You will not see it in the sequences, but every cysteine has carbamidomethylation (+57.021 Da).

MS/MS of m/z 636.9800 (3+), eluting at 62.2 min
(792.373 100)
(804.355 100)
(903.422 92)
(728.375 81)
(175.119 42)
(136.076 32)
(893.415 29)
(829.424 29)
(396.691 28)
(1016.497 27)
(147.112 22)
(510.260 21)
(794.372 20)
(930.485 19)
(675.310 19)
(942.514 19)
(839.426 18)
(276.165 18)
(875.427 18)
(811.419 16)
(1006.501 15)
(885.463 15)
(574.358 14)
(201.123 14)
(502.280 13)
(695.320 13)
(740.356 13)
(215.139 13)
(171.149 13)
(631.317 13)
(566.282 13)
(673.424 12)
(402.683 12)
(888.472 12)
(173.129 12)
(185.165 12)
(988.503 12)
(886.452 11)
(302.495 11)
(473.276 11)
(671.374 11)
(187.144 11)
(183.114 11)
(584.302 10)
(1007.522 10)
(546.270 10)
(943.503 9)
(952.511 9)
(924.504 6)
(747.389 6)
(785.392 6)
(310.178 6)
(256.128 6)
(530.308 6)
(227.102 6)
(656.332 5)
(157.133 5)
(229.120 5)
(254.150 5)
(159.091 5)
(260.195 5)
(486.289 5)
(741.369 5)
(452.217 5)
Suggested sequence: M[Oxidation]REIEEVLTPEMLM[Oxidation]R - 0.65 / M[Oxidation]REIEEVLTPEM[Oxidation]LMR - 0.35
The peaks do not settle the modification site.
Protein: Kallistatin (SERPINA4, P29622) | Residues: 286-300 | Organism: Homo sapiens | Measured neutral mass: 1907.918 Da
Fragment annotation under the best match: {"y(1)": 175.119, "y(4)": 566.282, "y(5)": 695.320, "y(6)": 792.373, "y(6)^2+": 396.691, "y(7)": 893.415, "y(8)": 1006.501, "b(4)": 546.270, "b(5)": 675.310, "b(6)": 804.355, "b(6)^2+": 402.683, "b(7)": 903.422, "b(7)^2+": 452.217, "b(8)": 1016.497, "y(4)-64": 502.280, "y(6)-64": 728.375, "y(7)-64": 829.424, "y(8)-18": 988.503, "b(6)-64": 740.356, "b(7)-64": 839.426, "b(8)-64": 952.511, "b(13)-18^2+": 785.392, "a(7)": 875.427, "int LT-28": 187.144, "int EV-28": 201.123, "int LT": 215.139, "int PE": 227.102, "int EV": 229.120}

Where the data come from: The sample under study is from Homo sapiens. Experimental condition: material: depleted plasma; treatment: adalimumab; clinical group: axial spondyloarthritis, non-responder. Proteins were proteolysed with trypsin. Instrument used: Q Exactive HF.